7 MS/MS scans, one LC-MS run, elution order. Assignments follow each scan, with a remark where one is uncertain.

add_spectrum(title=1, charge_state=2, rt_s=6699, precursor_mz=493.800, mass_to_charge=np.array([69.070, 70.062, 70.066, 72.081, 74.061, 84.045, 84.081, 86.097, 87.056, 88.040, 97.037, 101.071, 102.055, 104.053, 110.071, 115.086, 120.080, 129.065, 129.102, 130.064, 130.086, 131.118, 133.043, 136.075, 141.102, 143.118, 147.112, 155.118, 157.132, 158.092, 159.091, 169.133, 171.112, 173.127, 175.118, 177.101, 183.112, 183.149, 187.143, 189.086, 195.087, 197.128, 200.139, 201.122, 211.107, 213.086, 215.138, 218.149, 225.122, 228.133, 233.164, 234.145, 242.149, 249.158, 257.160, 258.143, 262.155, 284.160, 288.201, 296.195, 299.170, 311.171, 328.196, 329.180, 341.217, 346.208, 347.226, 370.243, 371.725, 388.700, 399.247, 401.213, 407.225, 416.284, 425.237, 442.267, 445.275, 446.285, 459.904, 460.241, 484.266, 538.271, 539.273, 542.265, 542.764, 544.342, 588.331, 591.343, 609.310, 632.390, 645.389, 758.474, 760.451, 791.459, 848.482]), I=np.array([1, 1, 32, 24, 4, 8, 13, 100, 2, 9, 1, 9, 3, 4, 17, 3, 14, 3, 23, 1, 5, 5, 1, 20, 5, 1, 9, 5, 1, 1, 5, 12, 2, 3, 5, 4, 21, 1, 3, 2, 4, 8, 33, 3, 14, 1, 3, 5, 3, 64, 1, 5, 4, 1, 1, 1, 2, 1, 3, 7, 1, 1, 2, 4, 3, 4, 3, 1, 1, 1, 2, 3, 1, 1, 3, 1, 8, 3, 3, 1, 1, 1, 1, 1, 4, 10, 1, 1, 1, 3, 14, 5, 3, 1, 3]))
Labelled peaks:
* 72.081 = V immonium
* 74.061 = T immonium
* 84.045 = Q-NH3 immonium
* 84.081 = K-NH3 immonium
* 86.097 = L/I immonium
* 87.056 = N immonium
* 101.071 = Q immonium
* 129.102 = y1-H2O
* 130.086 = y1-NH3
* 147.112 = y1
* 187.143 = int IT-CO
* 197.128 = int IT-H2O
* 200.139 = a2
* 201.122 = y2-NH3
* 211.107 = b2-NH3
* 215.138 = int IT
* 218.149 = y2
* 228.133 = b2
* 299.170 = int VQA
* 328.196 = y3-H2O
* 329.180 = y3-NH3
* 341.217 = b3
* 346.208 = y3
* 425.237 = b4-NH3
* 442.267 = b4
* 445.275 = y4
* 544.342 = y5
* 645.389 = y6
* 758.474 = y7
Call: LNITVVQAK picked at isotope +1 (prob. 0.90)

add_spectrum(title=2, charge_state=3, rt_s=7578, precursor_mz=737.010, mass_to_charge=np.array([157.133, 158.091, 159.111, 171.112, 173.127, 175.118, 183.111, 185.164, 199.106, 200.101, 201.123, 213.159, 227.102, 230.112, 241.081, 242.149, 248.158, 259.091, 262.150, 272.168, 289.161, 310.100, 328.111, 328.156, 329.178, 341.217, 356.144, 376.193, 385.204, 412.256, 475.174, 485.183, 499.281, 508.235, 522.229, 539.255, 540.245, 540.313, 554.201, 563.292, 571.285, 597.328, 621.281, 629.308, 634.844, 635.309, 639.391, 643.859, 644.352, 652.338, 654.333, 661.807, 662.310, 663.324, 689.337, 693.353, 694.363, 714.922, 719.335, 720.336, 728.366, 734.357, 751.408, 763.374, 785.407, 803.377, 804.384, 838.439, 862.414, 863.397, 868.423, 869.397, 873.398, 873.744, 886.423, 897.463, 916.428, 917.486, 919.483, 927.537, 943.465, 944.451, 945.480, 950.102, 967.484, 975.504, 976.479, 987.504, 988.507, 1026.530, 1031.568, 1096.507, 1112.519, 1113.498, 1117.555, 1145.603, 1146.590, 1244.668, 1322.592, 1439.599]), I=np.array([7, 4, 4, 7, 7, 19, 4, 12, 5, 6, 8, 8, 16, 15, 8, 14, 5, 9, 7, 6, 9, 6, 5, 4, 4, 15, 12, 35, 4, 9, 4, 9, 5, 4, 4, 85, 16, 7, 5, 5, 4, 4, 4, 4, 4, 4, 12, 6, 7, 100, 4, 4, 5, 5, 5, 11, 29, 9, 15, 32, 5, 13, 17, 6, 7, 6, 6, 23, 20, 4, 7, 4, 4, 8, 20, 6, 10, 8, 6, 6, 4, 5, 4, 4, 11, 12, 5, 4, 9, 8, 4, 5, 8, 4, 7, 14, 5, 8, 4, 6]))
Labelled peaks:
* 158.091 = y1-NH3
* 175.118 = y1
* 185.164 = a2
* 199.106 = int PE-CO
* 200.101 = int QA
* 213.159 = b2
* 227.102 = int PE
* 241.081 = int EE-H2O
* 242.149 = int LQ
* 259.091 = int EE
* 289.161 = y2
* 341.217 = b3
* 356.144 = int PEE
* 376.193 = y3
* 412.256 = b4
* 485.183 = int PEEE
* 522.229 = y4-NH3
* 539.255 = y4
* 540.313 = b5
* 597.328 = b6
* 635.309 = y5-NH3
* 652.338 = y5
* 661.807 = y11^2+
* 662.310 = y11^2+ M+1
* 751.408 = y6
* 838.439 = y7
* 869.397 = b9-NH3
* 886.423 = b9
* 967.484 = y8
* 1112.519 = b11
Call: VLQAQGSSDPEEESVLYSNR picked at isotope +1 (prob. 0.90)

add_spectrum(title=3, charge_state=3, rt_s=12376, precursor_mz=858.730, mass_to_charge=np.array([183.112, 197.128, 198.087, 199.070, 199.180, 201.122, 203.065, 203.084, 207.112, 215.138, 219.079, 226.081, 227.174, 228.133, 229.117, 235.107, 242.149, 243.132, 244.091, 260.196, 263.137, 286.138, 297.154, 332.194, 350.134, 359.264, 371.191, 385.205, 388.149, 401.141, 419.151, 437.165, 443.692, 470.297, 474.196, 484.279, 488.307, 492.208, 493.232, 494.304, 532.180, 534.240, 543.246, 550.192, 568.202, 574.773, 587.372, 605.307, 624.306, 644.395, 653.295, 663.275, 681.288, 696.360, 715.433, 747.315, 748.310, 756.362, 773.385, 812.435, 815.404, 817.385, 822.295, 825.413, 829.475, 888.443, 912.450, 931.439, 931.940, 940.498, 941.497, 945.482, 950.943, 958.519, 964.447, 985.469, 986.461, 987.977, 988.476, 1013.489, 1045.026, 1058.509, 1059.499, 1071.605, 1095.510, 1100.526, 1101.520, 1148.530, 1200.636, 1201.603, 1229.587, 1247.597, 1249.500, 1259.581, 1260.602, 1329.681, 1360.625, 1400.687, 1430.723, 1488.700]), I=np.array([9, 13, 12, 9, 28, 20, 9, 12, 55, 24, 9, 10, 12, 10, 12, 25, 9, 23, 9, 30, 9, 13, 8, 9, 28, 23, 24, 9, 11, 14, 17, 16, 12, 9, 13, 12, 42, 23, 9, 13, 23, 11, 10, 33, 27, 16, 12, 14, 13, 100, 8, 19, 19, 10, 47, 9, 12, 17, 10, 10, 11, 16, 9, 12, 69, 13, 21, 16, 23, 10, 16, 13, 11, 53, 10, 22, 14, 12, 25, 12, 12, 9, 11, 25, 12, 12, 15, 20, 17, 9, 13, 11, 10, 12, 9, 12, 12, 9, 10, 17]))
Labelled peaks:
* 183.112 = int IS-H2O
* 201.122 = int IS
* 203.065 = int DS
* 207.112 = a2
* 219.079 = int SM
* 226.081 = int EN-H2O
* 228.133 = int AGV
* 229.117 = int VE
* 235.107 = b2
* 244.091 = int EN
* 260.196 = y2
* 286.138 = int GVE
* 350.134 = b3
* 359.264 = y3
* 385.205 = int GVEV
* 419.151 = b4-H2O
* 437.165 = b4
* 470.297 = y4-H2O
* 488.307 = y4
* 550.192 = b5-H2O
* 568.202 = b5
* 587.372 = y5
* 644.395 = y6
* 653.295 = a6
* 663.275 = b6-H2O
* 681.288 = b6
* 715.433 = y7
* 829.475 = y8
* 940.498 = y9-H2O
* 941.497 = y9-NH3
* 958.519 = y9
* 1071.605 = y10
* 1200.636 = y11
* 1329.681 = y12
* 1430.723 = y13
Call: SFDSMISTNC[Carbamidomethyl]TEELENAGVEVLK picked at isotope +1 (prob. 0.90)
Likely also present: LEQLILSDTGISSLHFPDAGIGC[Carbamidomethyl]K (3+, m/z 857.77): b2 243.132, b3 371.191, y6 605.307, y8 817.385, y9 964.447

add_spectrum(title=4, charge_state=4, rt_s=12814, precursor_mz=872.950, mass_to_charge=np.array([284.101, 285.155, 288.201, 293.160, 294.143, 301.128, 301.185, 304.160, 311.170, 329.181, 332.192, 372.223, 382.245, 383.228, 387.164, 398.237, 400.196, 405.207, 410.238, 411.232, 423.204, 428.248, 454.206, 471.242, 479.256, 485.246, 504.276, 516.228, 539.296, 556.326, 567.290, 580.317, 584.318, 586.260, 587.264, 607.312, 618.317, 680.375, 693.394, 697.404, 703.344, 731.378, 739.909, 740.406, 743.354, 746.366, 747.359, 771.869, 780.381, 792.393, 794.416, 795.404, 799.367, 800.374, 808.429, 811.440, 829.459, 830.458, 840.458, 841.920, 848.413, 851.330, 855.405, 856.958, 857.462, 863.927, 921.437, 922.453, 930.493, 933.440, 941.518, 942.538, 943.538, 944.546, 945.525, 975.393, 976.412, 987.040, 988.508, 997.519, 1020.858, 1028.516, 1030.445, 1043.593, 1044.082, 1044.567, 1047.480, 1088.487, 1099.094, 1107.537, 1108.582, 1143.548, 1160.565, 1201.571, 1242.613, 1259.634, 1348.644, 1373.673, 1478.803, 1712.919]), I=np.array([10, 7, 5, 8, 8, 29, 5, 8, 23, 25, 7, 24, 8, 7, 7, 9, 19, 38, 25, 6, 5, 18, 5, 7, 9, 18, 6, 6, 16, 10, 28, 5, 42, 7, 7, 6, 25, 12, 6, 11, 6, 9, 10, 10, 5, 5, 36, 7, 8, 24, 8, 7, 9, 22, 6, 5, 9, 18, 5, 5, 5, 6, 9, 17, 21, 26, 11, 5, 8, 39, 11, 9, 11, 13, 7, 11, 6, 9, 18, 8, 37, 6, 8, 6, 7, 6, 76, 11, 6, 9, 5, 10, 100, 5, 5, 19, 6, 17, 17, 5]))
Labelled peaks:
* 301.185 = a3
* 311.170 = b3-H2O
* 329.181 = b3
* 372.223 = y3
* 410.238 = b4-H2O
* 428.248 = b4
* 539.296 = y14^3+
* 580.317 = y5
* 693.394 = y6
* 739.909 = y13^2+
* 740.406 = y13^2+ M+1
* 808.429 = y14^2+
* 840.458 = y7
* 856.958 = y15^2+
* 857.462 = y15^2+ M+1
* 930.493 = y16^2+
* 941.518 = y8
* 987.040 = y17^2+
* 1043.593 = y18^2+
* 1099.094 = y19-H2O^2+
* 1478.803 = y13
* 1712.919 = y15
Call: QTVVPPPMC[Carbamidomethyl]TYQ[Deamidated]LLFPHPVNQVTFLAHPQK (prob. 0.60); QTVVPPPMC[Carbamidomethyl]TYQLLFPHPVNQVTFLAHPQK picked at isotope +1 (prob. 0.25)

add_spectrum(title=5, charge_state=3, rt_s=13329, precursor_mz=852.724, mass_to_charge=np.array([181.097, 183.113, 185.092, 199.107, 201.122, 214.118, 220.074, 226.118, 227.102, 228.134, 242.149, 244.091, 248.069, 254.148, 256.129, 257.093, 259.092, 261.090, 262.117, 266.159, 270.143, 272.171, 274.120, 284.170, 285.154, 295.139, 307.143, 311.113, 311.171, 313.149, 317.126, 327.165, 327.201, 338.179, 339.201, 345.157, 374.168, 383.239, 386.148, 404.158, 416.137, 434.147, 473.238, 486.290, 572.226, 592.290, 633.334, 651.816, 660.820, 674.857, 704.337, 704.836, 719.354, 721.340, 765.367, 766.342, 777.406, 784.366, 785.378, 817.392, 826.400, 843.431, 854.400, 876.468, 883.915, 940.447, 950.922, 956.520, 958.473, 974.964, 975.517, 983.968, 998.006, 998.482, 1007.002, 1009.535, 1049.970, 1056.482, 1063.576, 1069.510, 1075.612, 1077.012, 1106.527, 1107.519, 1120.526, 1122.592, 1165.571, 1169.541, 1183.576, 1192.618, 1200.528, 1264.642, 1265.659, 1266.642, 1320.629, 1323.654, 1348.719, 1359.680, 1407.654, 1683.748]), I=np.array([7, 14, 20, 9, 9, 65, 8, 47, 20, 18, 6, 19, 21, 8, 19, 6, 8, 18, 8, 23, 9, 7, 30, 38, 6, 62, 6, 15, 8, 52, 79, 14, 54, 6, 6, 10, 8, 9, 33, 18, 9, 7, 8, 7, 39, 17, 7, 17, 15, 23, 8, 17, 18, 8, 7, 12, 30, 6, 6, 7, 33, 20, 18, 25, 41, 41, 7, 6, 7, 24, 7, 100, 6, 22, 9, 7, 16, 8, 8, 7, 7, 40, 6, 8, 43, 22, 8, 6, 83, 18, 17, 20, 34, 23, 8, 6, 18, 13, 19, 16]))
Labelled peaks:
* 183.113 = int SL-H2O
* 201.122 = int SL
* 220.074 = int C[Carbamidomethyl]S-CO
* 226.118 = int PQ
* 244.091 = int QD
* 248.069 = int C[Carbamidomethyl]S
* 261.090 = int ME
* 266.159 = y2-H2O
* 274.120 = int SW
* 284.170 = y2
* 317.126 = b2
* 338.179 = int LSH
* 383.239 = y3
* 386.148 = b3-H2O
* 404.158 = b3
* 416.137 = int C[Carbamidomethyl]SW-H2O
* 434.147 = int C[Carbamidomethyl]SW
* 473.238 = int LDML
* 572.226 = b4-H2O
* 592.290 = y10^2+
* 651.816 = y11-H2O^2+
* 660.820 = y11^2+
* 704.337 = y12^2+
* 817.392 = y14-H2O^2+
* 826.400 = y14^2+
* 843.431 = y7
* 883.915 = y15^2+
* 940.447 = y16^2+
* 958.473 = y8
* 974.964 = y17-H2O^2+
* 983.968 = y17^2+
* 1069.510 = y9-NH3
* 1077.012 = y18^2+
* 1120.526 = y19^2+
* 1165.571 = y10-H2O
* 1183.576 = y10
* 1200.528 = y20^2+
* 1320.629 = y11
* 1407.654 = y12
Call: [Carbamyl]-IC[Carbamidomethyl]SWSLDMLSHPQDSMELVHK (prob. 0.99)

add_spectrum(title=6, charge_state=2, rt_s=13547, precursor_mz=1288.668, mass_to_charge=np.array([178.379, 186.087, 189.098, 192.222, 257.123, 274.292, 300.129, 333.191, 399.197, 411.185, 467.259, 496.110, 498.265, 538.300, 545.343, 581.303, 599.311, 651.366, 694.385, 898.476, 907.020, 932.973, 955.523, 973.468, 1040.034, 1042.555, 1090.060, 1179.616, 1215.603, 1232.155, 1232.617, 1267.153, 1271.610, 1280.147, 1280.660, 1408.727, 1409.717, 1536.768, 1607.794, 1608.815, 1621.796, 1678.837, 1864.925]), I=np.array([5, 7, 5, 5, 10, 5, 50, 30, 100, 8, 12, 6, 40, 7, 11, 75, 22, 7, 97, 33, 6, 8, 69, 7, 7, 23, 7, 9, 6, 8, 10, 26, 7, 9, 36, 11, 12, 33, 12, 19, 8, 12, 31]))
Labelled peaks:
* 186.087 = int GQ
* 257.123 = int AGAG
* 300.129 = b3
* 333.191 = y2
* 399.197 = b4
* 411.185 = int PPTD
* 498.265 = b5
* 545.343 = y4
* 581.303 = b6-H2O
* 599.311 = b6
* 694.385 = b7-H2O
* 898.476 = b8
* 932.973 = y18^2+
* 955.523 = y8
* 1040.034 = y20^2+
* 1042.555 = y9
* 1179.616 = y10
* 1215.603 = b24^2+
* 1280.147 = precursor-NH3^2+
* 1280.660 = y11
* 1408.727 = y13
* 1536.768 = y15
* 1607.794 = y16
* 1621.796 = b17
* 1678.837 = y17
* 1864.925 = y18
Call: [Carbamyl]-AGQVVTIWAAGAGATHSPPTDLVWK (prob. 0.99)

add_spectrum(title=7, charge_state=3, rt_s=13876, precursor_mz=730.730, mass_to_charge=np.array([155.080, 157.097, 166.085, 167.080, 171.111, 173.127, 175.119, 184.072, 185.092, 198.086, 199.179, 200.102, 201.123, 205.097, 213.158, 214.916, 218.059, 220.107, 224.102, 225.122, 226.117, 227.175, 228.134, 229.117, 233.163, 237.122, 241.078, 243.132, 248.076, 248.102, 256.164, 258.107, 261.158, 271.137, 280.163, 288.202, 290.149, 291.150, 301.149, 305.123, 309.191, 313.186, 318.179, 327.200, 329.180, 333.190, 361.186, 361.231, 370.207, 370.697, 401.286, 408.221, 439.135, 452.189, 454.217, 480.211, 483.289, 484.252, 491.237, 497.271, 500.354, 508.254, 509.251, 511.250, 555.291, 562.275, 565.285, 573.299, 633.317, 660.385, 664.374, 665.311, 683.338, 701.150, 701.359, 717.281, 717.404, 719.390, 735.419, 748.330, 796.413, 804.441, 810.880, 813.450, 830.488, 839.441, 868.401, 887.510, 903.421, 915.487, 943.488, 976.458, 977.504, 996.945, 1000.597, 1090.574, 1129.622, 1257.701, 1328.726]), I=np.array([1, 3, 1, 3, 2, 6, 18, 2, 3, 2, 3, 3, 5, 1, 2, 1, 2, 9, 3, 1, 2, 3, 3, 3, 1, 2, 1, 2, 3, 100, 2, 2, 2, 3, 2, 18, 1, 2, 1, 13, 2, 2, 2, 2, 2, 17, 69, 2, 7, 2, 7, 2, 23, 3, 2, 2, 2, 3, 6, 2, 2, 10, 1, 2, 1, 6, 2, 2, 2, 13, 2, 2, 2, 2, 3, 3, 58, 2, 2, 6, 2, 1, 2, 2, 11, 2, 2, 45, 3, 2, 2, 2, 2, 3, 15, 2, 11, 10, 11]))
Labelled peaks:
* 155.080 = int GP
* 157.097 = int PS-CO
* 167.080 = int PS-H2O
* 171.111 = int LG
* 173.127 = int SL-CO
* 175.119 = y1
* 185.092 = int PS
* 199.179 = int LI-CO
* 200.102 = int AQ
* 201.123 = int SL
* 205.097 = int FG
* 213.158 = int VL
* 218.059 = int GC[Carbamidomethyl]
* 220.107 = a2
* 225.122 = int EL-H2O
* 227.175 = int LI
* 228.134 = int GLG
* 233.163 = int FL-CO
* 243.132 = int EL
* 248.102 = b2
* 258.107 = int QE
* 261.158 = int FL
* 288.202 = y2
* 313.186 = int LAQ
* 318.179 = int LFG
* 333.190 = a3
* 361.186 = b3
* 401.286 = y3
* 497.271 = int PSLAQ
* 500.354 = y4
* 508.254 = b4
* 660.385 = y5
* 717.404 = y6
* 804.441 = y15-H2O^2+
* 813.450 = y15^2+
* 830.488 = y7
* 887.510 = y8
* 915.487 = y17^2+
* 1000.597 = y9
* 1129.622 = y10
* 1257.701 = y11
* 1328.726 = y12
Call: [Carbamyl]-GFLFGPSLAQELGLGC[Carbamidomethyl]VLIR (prob. 0.99)

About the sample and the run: Species of origin: Homo sapiens. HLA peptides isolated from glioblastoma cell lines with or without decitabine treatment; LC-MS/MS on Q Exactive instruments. Sample conditions: material: glioblastoma cell line cells. For these spectra the fragmentation method was HCD.